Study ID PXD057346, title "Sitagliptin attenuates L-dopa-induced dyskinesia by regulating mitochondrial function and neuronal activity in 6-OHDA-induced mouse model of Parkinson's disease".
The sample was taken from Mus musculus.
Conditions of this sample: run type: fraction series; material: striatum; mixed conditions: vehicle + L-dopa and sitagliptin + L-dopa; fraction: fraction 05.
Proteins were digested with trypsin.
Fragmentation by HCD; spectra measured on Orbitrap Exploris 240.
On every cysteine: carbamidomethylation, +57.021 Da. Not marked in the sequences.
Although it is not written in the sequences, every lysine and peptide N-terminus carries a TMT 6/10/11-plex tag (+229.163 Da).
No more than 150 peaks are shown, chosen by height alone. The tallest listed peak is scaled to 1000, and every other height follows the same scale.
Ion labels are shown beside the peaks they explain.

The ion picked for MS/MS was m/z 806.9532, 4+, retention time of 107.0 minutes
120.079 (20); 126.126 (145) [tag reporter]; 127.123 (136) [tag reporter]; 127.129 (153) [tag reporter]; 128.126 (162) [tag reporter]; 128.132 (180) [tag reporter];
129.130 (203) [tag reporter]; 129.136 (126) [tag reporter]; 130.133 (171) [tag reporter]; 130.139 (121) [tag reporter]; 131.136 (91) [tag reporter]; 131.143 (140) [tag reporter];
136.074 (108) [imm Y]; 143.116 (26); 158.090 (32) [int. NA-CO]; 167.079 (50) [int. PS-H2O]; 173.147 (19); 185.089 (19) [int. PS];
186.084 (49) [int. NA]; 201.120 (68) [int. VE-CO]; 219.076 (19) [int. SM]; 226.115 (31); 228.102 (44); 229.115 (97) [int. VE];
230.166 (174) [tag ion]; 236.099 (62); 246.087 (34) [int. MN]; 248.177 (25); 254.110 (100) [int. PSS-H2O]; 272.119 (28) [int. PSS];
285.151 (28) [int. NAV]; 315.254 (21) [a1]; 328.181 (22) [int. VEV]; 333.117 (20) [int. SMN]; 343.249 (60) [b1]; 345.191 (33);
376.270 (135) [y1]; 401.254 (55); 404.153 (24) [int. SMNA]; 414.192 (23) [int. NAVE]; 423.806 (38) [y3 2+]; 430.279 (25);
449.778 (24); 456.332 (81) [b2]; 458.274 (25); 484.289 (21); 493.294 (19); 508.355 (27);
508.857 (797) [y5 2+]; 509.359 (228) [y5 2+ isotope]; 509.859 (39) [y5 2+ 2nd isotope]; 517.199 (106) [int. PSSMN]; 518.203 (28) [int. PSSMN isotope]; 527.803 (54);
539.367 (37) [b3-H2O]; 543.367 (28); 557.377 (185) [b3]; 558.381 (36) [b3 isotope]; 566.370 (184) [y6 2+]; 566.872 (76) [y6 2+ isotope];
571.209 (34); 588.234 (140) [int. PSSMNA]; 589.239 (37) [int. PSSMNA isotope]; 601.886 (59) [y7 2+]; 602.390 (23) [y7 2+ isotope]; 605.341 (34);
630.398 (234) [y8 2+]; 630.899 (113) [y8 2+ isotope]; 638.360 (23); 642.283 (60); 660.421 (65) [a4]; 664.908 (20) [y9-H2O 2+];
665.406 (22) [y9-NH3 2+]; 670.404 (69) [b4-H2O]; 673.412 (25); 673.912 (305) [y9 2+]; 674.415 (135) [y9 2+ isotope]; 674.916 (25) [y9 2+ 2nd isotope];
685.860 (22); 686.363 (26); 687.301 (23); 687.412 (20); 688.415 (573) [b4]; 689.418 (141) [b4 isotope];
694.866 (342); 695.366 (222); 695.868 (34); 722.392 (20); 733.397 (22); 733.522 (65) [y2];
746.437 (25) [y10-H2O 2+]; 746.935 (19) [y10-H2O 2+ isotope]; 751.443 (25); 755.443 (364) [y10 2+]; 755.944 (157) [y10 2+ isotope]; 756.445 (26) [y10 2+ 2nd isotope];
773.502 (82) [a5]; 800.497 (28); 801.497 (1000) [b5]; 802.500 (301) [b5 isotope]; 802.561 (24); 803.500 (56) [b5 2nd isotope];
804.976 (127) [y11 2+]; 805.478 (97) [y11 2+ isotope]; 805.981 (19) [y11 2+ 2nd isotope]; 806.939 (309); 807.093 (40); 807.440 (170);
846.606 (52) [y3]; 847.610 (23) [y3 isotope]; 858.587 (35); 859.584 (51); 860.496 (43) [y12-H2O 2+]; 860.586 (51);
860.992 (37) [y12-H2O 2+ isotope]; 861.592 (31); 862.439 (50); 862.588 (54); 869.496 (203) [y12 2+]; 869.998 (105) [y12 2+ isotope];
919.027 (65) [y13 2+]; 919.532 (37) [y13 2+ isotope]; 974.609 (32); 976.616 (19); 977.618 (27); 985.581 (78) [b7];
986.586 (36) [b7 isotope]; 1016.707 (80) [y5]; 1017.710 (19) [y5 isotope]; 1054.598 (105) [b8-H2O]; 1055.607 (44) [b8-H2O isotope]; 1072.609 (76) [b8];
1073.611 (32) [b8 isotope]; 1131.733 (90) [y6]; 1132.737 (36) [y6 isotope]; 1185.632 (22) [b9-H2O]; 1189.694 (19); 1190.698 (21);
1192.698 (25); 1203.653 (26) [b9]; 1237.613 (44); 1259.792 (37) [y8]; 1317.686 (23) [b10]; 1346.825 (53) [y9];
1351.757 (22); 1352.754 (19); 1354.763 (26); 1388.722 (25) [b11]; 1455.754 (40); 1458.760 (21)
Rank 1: IITMLPSSMNAVEVYSGAN[Deamidated]GILKK
Reliability: 99%
Could also be: none in contention
Monoisotopic mass: 3223.8169 Da
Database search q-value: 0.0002
Source protein: 3-hydroxyisobutyrate dehydrogenase, mitochondrial (Hibadh, Q99L13)
Taxon: Mus musculus
Precursor neutral mass: 3223.784 Da
Residues the ladder does not order: P6-S7, G20-I21